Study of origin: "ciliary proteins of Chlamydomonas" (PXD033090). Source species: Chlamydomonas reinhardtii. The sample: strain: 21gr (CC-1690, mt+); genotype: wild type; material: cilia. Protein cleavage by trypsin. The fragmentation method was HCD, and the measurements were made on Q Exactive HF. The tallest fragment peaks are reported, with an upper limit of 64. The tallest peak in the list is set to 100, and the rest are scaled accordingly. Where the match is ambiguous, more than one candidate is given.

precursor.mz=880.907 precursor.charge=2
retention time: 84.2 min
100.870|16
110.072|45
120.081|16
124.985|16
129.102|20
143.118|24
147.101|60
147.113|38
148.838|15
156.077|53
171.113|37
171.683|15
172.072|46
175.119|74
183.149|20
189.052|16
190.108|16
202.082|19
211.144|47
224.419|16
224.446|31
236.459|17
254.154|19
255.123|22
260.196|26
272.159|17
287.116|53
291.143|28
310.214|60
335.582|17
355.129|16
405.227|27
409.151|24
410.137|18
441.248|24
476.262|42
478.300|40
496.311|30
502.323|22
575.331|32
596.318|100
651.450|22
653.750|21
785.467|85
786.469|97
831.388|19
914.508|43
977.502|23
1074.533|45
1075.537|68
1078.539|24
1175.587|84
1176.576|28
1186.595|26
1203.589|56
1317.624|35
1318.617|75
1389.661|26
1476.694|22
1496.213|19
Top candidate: GNNSADQC(+57.02)EPIVAVMR
Estimated confidence: near certain
Other candidates: none
Modifications: carbamidomethylation on C8 | Intensity explained: 24% | Bond coverage: 9 of 15 | Order not shown by the fragments: G1-N2, N3-A5, D6-Q7, P10-I11, V14-M15
Interpreted peaks: 172.07 is b_2 | 175.12 is y_1 | 310.21 is PIV internal | 355.13 is b_4-H2O | 405.23 is y_3 | 476.26 is y_4 | 575.33 is y_5 | 785.47 is y_7 | 914.51 is y_8 | 1074.53 is y_9 | 1317.62 is y_11